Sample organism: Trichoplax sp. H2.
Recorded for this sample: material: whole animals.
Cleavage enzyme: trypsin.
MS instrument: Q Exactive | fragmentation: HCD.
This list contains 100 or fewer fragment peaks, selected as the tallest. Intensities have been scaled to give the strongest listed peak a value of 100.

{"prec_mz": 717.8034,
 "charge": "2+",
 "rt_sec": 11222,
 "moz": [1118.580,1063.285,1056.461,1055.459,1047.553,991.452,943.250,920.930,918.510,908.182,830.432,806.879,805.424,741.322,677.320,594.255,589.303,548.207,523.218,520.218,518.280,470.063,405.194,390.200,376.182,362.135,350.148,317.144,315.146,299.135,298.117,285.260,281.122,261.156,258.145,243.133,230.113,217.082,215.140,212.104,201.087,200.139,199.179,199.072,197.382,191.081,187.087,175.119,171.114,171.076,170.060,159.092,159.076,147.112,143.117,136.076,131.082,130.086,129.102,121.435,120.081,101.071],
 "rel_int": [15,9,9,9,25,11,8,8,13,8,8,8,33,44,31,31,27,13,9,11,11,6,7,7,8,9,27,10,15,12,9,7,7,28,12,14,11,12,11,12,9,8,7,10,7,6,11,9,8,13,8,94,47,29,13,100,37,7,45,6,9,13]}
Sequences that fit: {"ESYWQFAM[Oxidation]DGGK": "near certain, 99%"}
Formula: C64H87N15O21S
Measured neutral mass: 1433.592 Da
Order not fixed by the main ion series: E1-S2, W4-Q5
What each peak is: y1 (147.112); y3 (261.156); y4 (376.182); y5 (523.218); y6 (594.255); y7 (741.322); y9 (1055.459); b2 (217.082); y1-H2O (129.102); y1-NH3 (130.086); y7-CH4SO (677.320); b2-H2O (199.072); b3-H2O (362.135); imm. Q (101.071); imm. F (120.081); imm. Y (136.076); imm. W (159.092); y9 isotope (1056.461)